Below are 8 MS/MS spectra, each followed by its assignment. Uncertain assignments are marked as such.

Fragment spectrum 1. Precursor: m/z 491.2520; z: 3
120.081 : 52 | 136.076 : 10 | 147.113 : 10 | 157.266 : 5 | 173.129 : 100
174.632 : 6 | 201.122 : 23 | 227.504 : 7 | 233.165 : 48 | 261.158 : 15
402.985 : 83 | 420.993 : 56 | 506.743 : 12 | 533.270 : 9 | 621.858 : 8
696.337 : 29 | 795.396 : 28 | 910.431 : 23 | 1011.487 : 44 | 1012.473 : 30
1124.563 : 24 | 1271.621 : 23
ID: SLFLTDVYDRDK
Chance of being right: 0.99
Assigned peaks: 173.129 a2, 120.081 imm(F), 233.165 internal LF-CO, 1011.487 y8, 696.337 y5, 795.396 y6, 1124.563 y9, 201.122 b2, 910.431 y7, 1271.621 y10, 261.158 internal LF, 136.076 imm(Y), 147.113 y1, 533.270 y4

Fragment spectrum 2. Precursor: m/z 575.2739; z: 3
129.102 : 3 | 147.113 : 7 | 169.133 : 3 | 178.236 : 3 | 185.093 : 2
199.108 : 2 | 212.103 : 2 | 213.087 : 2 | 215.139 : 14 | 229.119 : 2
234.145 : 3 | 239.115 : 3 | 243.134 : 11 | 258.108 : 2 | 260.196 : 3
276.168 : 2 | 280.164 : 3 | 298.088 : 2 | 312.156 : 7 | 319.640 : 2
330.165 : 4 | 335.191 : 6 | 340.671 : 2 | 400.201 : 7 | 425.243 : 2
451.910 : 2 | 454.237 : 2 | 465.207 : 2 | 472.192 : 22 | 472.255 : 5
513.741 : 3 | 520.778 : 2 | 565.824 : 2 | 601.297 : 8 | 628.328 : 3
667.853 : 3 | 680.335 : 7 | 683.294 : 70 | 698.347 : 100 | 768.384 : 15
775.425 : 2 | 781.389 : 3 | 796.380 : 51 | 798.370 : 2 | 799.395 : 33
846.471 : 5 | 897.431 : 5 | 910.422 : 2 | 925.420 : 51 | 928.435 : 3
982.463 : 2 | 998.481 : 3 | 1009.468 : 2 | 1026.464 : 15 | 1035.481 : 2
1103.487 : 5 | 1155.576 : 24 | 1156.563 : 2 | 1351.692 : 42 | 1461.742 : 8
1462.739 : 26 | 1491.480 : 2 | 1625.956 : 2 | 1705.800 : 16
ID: C(pyrocam)TARPNLETPEHTSK
Chance of being right: 0.70
Also possible: something unlisted (0.30)
Assigned peaks: 698.347 y6, 683.294 b6, 796.380 b7, 925.420 b8, 799.395 y7, 1462.739 y13-NH3, 1155.576 y10, 472.192 b4, 768.384 a7, 1026.464 b9, 215.139 internal LE-CO, 243.134 internal LE, 1461.742 y13-H2O, 601.297 y5, 680.335 y6-H2O, 147.113 y1, 400.201 y7^2, 335.191 y3, 472.255 y4, 897.431 a8, 239.115 internal HT, 781.389 y7-H2O, 513.741 b9^2, 234.145 y2, 928.435 y8, 129.102 y1-H2O, 465.207 internal TPEH, 454.237 y4-H2O, 340.671 y6-H2O^2, 199.108 internal TP, 910.422 y8-H2O, 212.103 internal PN, 298.088 b3-H2O

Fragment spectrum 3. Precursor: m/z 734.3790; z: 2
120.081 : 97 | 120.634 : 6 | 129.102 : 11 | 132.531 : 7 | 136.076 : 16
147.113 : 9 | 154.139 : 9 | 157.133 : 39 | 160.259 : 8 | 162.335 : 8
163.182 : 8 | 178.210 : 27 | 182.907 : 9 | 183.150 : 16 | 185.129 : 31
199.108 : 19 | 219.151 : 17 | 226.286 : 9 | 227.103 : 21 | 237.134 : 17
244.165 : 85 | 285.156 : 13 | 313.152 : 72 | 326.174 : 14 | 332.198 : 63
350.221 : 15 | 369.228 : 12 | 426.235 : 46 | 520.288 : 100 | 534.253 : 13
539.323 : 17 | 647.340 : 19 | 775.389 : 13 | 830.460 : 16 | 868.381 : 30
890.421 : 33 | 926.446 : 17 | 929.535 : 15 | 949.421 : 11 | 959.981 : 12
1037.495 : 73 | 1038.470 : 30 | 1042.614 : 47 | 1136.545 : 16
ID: ALFVFN(deam)QLNSEGK
Chance of being right: 0.98
Assigned peaks: 120.081 imm(F), 1037.495 y9, 332.198 b3, 157.133 a2, 890.421 y8, 185.129 b2, 647.340 y6, 775.389 y7, 534.253 y5, 129.102 y1-H2O, 147.113 y1

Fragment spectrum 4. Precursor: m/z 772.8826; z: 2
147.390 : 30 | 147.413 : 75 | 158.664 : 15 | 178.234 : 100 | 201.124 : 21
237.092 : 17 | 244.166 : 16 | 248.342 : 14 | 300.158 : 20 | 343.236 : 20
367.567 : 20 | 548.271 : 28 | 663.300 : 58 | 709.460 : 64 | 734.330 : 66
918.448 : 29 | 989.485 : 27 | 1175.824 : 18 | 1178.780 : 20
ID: EVAANAAAIAN(deam)GEQSK
Chance of being right: 0.90
Assigned peaks: 734.330 y7, 663.300 y6, 918.448 y9, 548.271 y5, 989.485 y10, 201.124 a2, 300.158 b3

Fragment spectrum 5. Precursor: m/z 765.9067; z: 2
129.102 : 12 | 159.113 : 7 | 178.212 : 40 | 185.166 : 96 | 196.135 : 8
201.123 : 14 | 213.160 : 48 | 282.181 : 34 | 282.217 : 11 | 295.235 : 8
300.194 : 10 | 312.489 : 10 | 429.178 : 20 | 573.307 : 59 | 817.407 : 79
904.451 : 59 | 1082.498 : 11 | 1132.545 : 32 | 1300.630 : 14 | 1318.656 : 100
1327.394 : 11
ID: IVSVDLSPEW(ox)LEK
Chance of being right: 0.35
Also possible: something unlisted (0.65)
Assigned peaks: 1318.656 y11, 185.166 a2, 817.407 y6, 904.451 y7, 573.307 y4-H2O, 213.160 b2, 282.181 b3-H2O, 1132.545 y9, 429.178 internal PEW(ox), 201.123 internal LS, 1300.630 y11-H2O, 129.102 y1-H2O, 300.194 b3

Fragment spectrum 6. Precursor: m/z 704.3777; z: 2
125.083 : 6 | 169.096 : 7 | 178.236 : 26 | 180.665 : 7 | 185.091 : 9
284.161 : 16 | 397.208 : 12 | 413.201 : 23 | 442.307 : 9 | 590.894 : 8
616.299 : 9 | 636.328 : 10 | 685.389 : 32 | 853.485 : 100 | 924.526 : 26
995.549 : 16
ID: SPVEAAPAPVEAAAK
Chance of being right: 0.90
Assigned peaks: 853.485 y9, 685.389 y7, 924.526 y10, 413.201 b4, 995.549 y11, 284.161 b3, 397.208 internal PVEA, 185.091 b2, 169.096 internal AP

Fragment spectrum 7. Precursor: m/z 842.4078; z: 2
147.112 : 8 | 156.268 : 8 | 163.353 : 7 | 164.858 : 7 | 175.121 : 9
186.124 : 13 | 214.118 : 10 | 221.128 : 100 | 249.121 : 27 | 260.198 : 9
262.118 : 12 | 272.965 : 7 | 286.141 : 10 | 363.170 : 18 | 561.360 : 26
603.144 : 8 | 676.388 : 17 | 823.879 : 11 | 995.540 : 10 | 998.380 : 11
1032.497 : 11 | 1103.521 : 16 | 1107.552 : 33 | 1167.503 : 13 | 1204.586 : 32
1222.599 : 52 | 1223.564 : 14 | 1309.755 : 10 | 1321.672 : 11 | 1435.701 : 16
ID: TFNVDTNSEN(deam)STLIK
Chance of being right: 0.95
Assigned peaks: 221.128 a2, 1222.599 y11, 1107.552 y10, 1204.586 y11-H2O, 249.121 b2, 561.360 y5, 363.170 b3, 676.388 y6, 1435.701 y13, 186.124 internal NV-CO, 262.118 internal FN, 1321.672 y12, 214.118 internal NV, 260.198 y2, 147.112 y1

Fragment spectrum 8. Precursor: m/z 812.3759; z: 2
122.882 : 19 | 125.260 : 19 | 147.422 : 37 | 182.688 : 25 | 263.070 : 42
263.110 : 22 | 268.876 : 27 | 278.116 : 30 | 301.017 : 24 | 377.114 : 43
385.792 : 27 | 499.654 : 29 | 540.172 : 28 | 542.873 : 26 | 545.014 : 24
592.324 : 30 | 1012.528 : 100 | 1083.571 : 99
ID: M(ox)DNYASFSVSETKK selected as M+1
Chance of being right: 0.85
Also possible: something unlisted (0.15)
Assigned peaks: 1012.528 y9, 1083.571 y10, 377.114 b3, 263.070 b2, 592.324 y5, 540.172 b4

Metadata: The study covers Spodoptera frugiperda and Trichoplusia ni. The sample was digested using trypsin. Processing: isotope clusters collapsed and converted to charge 1; other peaks left as measured.